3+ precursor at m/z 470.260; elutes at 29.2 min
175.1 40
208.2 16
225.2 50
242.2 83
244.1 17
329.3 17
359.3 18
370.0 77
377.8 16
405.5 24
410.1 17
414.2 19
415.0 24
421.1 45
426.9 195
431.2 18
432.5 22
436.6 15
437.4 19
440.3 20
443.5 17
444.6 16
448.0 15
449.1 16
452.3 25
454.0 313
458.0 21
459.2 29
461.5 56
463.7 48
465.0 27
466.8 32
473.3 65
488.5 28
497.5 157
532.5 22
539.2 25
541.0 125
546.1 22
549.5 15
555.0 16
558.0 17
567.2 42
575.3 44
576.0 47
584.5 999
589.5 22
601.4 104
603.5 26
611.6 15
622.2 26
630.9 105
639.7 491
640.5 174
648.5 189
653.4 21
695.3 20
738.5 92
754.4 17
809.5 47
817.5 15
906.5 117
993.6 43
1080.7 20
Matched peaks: 175.1: y1; 473.3: y4; 601.4: y5; 738.5: y6; 370.0: y6(2+); 809.5: y7; 405.5: y7(2+); 906.5: y8; 454.0: y8(2+); 993.6: y9; 497.5: y9(2+); 541.0: y10(2+); 584.5: y11(2+); 648.5: y12(2+); 242.2: b2; 575.3: y11-18(2+); 225.2: b2-17; 653.4: b7-18; 426.9: y12-18(3+) or y12-17(3+)
ID: IQSSSPAHKNLAR
Match confidence: firm, 99%
Other candidates: none
Monoisotopic mass: 1407.7583 Da; Share of listed intensity explained: 61%; Bonds covered: 10 of 12; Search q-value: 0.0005; Organism: Pogona vitticeps; Measured neutral mass: 1407.758 Da

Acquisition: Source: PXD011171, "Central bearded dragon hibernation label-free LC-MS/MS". The analysed material came from Pogona vitticeps. Digestion enzyme: trypsin. The mass spectrometer was Orbitrap Fusion Lumos. Low-resolution MS/MS; allow 0.5 m/z on fragment masses.